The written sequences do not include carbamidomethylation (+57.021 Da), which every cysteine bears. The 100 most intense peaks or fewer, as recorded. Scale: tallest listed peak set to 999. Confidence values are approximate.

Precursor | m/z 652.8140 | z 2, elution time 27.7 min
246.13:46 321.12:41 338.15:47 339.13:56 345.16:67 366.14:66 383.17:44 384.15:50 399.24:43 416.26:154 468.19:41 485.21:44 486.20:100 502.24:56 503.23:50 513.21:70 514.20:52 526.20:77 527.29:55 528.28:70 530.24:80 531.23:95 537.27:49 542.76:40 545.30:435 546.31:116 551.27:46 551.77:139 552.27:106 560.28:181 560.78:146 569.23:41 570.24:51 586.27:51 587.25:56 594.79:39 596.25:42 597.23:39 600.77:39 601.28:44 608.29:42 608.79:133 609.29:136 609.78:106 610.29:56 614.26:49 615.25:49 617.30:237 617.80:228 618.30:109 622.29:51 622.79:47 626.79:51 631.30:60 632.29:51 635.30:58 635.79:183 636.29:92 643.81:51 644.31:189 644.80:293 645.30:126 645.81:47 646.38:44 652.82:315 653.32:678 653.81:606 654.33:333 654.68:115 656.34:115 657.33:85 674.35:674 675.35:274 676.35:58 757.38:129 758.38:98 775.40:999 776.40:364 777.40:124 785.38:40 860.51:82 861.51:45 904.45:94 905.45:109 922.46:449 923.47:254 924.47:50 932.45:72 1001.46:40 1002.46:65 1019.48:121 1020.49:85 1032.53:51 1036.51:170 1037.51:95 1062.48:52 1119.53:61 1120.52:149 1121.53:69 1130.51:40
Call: ANT[Dehydrated]NFTEEQIR
Confidence in the match: probable
Chemical formula: C55H85N17O20
Calculated monoisotopic mass: 1303.6157 Da
Error: -1.7 ppm
Backbone bonds with an ion: 9 of 10
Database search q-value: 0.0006
Marked peaks:
775.40,y6
674.35,y5
922.46,y7
545.30,y4
776.40,y6 13C
652.82,precursor++
675.35,y5 13C
923.47,y7 13C
617.30,y10++
617.80,y10++ 13C
644.31,precursor-NH3++
560.28,y9++
1036.51,y8
416.26,y3
560.78,y9++ 13C
551.77,y9-NH3++
609.29,y10-NH3++ 13C
608.79,y10-NH3++
757.38,y6-H2O
777.40,y6 13C2
1019.48,y8-NH3
546.31,y4 13C
656.34,y5-H2O
618.30,y10++ 13C2
552.27,y9-NH3++ 13C
609.78,y10-NH3++ 13C2
1037.51,y8 13C
904.45,y7-H2O
1020.49,y8-NH3 13C
530.24,b5
513.21,b5-NH3
528.28,y4-NH3
345.16,internal-T[Dehydrated]NF
366.14,b4-NH3
1119.53,y9
676.35,y5 13C2
610.29,y10-NH3++ 13C3
502.24,a5
527.29,y4-H2O
643.81,precursor-H2O++
924.47,y7 13C2
614.26,b6-NH3
551.27,y9-H2O++
383.17,b4
399.24,y3-NH3
608.29,y10-H2O++
1130.51,b10

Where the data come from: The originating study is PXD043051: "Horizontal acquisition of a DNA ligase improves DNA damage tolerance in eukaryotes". Sample origin: Adineta vaga. Recorded for this sample: material: whole animal soluble protein extract. The protease used was trypsin. MS instrument: timsTOF Pro.